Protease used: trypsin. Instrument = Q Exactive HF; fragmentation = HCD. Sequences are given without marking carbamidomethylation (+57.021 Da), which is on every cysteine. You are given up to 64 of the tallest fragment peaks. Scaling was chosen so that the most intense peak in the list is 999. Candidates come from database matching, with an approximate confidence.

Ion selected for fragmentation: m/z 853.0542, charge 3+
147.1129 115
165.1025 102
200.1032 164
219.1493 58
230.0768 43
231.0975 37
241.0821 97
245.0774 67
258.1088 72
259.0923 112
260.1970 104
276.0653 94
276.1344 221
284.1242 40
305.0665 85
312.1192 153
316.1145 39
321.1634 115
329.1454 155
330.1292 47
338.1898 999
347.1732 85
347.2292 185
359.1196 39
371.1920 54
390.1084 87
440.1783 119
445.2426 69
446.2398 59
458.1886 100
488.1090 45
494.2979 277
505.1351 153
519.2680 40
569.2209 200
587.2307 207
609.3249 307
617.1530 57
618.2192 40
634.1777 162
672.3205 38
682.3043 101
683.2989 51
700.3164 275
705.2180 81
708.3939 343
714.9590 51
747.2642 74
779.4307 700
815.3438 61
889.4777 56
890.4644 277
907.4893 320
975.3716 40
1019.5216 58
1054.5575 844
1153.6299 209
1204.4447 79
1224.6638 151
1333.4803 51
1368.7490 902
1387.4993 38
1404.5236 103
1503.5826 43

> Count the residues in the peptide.
22 residues in total.

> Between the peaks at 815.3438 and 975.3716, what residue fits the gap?
The two peaks differ by 160.0278; this matches cysteine (C) with carbamidomethylation, residue mass 160.0306.

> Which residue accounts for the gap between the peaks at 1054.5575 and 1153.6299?
The residue mass of valine (V) is 99.0684, which matches the gap of 99.0724.

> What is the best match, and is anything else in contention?
* EEAQEIDCNDEAVFQAVDFSLK | 99%

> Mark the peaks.
y9 1054.56, y7 779.43, y6 708.39, y8 907.49, y5 609.32, y4 494.30, y8-NH3 890.46, b6 700.32, internal FQ 276.13, y10 1153.63, b5 587.23, b5-H2O 569.22, y3 347.23, internal AQ 200.10, internal EAQ 329.15, b3-H2O 312.12, internal DCND 505.14, y11 1224.66, b4-H2O 440.18, y1 147.11, b2 259.09, y2 260.20, b12 1404.52, b6-H2O 682.30, b4 458.19, b2-H2O 241.08, internal DC 276.07, internal DCN 390.11, internal FQA 347.17, b10 1204.44, internal QE 258.11, y8-H2O(2+) 445.24, internal DE 245.08, b7 815.34, internal AVFQ 446.24, y8-H2O 889.48, internal QEI 371.19, b11 1333.48, b3 330.13, b13 1503.58, internal ND 230.08, b8 975.37, y9-NH3(2+) 519.27, internal NDE 359.12, internal DEA 316.11, b12-NH3 1387.50, a6 672.32, a2 231.10

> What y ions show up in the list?
y1, y2, y3, y4, y5, y6, y7, y8, y9, y10 and y11.

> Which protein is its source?
Kininogen-1 (Kng1, O08677), residues 21 to 42; number of other genes with the same peptide: 1.